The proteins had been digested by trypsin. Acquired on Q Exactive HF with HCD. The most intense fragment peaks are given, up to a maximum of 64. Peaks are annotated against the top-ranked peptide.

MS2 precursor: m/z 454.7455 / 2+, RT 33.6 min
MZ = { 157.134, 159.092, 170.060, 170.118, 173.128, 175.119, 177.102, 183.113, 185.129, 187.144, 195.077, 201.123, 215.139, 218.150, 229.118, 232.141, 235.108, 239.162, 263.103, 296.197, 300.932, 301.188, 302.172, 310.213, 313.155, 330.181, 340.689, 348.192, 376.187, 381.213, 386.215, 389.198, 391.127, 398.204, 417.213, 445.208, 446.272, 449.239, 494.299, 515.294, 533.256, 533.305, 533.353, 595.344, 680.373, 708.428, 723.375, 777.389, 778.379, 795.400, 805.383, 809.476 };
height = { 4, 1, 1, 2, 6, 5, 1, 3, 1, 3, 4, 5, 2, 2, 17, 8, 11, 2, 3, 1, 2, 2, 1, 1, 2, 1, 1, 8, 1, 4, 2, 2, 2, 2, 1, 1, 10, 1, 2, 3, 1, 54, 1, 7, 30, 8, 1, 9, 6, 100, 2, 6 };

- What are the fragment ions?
  175.119 → y1
232.141 → y2
446.272 → y3
533.305 → y4
680.373 → y5
340.689 → y5^2
795.400 → y6
398.204 → y6^2
229.118 → b2
376.187 → b3
515.294 → y4-H2O
777.389 → y6-H2O
778.379 → y6-NH3
389.198 → y6-H2O^2
445.208 → b4-H2O
201.123 → a2
348.192 → a3
235.108 → internal-FS
263.103 → internal-DF
302.172 → internal-SK(hib)
449.239 → internal-FSK(hib)

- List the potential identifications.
  1) LDFSK(hib)GR, fairly high

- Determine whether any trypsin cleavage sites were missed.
  No missed cleavages.

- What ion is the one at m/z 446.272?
  The peak at m/z 446.272 is the ion y3, which here means the last 3 residues (KGR), charge 1+.

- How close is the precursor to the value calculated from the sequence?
  The m/z calculates to 454.7454, so the error is +0.1 ppm.